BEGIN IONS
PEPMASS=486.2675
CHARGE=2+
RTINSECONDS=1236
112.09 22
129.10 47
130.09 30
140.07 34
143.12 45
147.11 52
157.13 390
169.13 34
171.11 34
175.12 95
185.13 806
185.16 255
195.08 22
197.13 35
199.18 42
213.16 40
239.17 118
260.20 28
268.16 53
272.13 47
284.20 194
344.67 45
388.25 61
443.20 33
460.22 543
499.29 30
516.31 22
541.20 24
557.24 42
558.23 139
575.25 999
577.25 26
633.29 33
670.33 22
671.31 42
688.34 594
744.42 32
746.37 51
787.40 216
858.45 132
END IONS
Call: LAVIN[Deamidated]GNNR [very strong]
PTMs: deamidation on N5
Formula: C40H70N14O14
Matched intensity: 85%
Backbone bonds with an ion: 6 of 8
Precursor neutral mass: 970.520 Da
Order not fixed by the main ion series: G6-N8
Marked peaks: {"imm. R-NH3": 112.09, "internal-AV-CO": 143.12, "a2": 157.13, "internal-AV": 171.11, "y1": 175.12, "b2": 185.13, "internal-VI-CO": 185.16, "internal-VI": 213.16, "y2-NH3": 272.13, "b3": 284.20, "y6(2+)": 344.67, "y4-NH3": 443.20, "y4": 460.22, "y5-NH3": 558.23, "y5": 575.25, "y6-NH3": 671.31, "y6": 688.34, "y7": 787.40, "y8": 858.45}

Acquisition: Enzymatic digestion was performed using trypsin. These are HCD spectra acquired on Q Exactive.